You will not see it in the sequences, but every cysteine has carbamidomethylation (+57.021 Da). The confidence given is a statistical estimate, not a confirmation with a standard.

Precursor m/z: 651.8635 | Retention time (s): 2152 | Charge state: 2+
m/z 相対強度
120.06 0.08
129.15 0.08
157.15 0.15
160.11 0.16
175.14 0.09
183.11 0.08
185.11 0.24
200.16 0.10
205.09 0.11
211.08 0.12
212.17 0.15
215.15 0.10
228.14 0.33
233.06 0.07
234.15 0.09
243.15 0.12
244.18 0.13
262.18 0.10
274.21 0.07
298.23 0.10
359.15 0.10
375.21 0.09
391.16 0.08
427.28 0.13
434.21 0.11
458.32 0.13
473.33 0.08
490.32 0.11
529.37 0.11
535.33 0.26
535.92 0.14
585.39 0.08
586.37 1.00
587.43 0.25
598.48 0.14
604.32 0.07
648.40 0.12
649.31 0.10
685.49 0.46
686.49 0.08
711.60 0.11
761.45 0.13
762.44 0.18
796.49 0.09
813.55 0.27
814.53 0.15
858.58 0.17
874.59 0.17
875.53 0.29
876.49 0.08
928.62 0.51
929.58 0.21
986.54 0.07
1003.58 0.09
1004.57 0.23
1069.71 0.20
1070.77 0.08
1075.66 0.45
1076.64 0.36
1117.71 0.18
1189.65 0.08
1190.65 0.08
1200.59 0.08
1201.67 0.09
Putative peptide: INFDQVGAALVR
Est. probability: 99%
Competing matches: none
Modified residues: none
Error: +2.5 ppm
Explained intensity: 52%
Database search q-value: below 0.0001
Protein's organism: Nitrosopumilus maritimus
Measured neutral mass: 1301.712 Da
Order not fixed by the main ion series: A9-L10
What each peak is: 120.06 imm(F); 157.15 y1-H2O; 175.14 y1; 200.16 a2; 211.08 b2-NH3; 228.14 b2; 274.21 y2; 375.21 b3; 458.32 y4; 473.33 b4-NH3; 490.32 b4; 529.37 y5; 586.37 y6; 587.43 y6 iso1; 685.49 y7; 686.49 y7 iso1; 796.49 y8-NH3; 813.55 y8; 814.53 y8 iso1; 928.62 y9; 929.58 y9 iso1; 1075.66 y10; 1076.64 y10 iso1; 1189.65 y11; 1190.65 y11 iso1

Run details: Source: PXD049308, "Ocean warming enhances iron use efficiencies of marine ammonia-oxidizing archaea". This sample is of Nitrosopumilus maritimus SCM1 origin. Sample details: strain: SCM1; material: whole cells; medium: trace metal clean medium with 1 mM ammonia. Proteolytic enzyme: trypsin. Note that the instrument was Orbitrap Fusion. Fragment m/z values are accurate only to about 0.5.